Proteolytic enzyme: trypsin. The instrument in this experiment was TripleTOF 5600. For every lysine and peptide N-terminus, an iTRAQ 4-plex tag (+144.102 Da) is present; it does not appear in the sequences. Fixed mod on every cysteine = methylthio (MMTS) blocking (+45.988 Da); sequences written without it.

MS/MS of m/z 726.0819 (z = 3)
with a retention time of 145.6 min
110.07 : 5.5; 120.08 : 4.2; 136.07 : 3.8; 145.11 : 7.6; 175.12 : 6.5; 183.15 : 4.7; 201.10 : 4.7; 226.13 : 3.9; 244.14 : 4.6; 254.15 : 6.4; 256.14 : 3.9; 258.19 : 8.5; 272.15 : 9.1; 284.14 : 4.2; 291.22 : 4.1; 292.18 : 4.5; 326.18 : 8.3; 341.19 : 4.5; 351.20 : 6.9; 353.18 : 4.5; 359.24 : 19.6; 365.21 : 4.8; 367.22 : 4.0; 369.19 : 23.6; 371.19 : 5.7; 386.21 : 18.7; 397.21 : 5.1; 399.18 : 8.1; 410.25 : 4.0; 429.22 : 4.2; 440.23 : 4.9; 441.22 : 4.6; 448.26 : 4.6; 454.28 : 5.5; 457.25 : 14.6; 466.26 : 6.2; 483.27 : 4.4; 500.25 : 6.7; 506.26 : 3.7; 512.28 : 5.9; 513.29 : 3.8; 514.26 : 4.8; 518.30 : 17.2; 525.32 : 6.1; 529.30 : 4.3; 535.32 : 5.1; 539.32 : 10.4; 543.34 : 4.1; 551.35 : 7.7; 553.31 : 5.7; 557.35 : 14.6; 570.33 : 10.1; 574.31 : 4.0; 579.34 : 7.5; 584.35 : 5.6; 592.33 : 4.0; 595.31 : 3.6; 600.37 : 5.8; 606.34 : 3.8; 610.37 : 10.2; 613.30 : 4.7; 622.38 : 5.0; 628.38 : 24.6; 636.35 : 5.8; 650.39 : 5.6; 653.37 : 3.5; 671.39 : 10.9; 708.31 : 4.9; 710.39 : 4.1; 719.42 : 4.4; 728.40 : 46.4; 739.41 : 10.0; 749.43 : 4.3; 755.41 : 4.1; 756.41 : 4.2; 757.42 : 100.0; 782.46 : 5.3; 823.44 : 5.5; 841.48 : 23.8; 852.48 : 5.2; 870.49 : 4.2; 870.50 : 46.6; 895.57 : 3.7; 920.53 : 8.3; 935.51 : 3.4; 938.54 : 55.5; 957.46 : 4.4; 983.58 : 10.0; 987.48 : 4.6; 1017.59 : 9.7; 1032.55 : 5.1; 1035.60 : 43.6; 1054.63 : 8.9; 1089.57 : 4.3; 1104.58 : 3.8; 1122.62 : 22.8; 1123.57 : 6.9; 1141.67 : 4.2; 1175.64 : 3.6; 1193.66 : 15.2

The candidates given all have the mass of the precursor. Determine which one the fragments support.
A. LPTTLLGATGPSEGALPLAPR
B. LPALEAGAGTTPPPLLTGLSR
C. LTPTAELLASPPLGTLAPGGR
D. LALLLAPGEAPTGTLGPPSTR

Answer: C
Count the b and y ions that match: 3 for A, 3 for B, 21 for C and 2 for D.

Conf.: confident
Annotation: 757.42: b6, 938.54: y10, 870.50: b7, 728.40: y8, 1035.60: y11, 628.38: b5, 841.48: y9, 369.19: y4-NH3, 1122.62: y12, 359.24: b2, 386.21: y4, 518.30: y11²⁺, 1193.66: y13, 457.25: y5, 557.35: b4, 671.39: y7, 539.32: b4-H2O, 610.37: b5-H2O, 570.33: y6, 739.41: b6-H2O, 983.58: b8, 1017.59: y11-H2O, 1054.63: b9, 258.19: b1, 920.53: y10-H2O, 399.18: internal PTAE, 145.11: whole tag, 175.12: y1, 466.26: internal PPLGT, 553.31: y6-NH3, 371.19: internal TPTA, 852.48: b7-H2O, 440.23: y5-NH3, 353.18: internal ASPP, 1141.67: b10, 710.39: y8-H2O, 1175.64: y13-H2O, 653.37: y7-H2O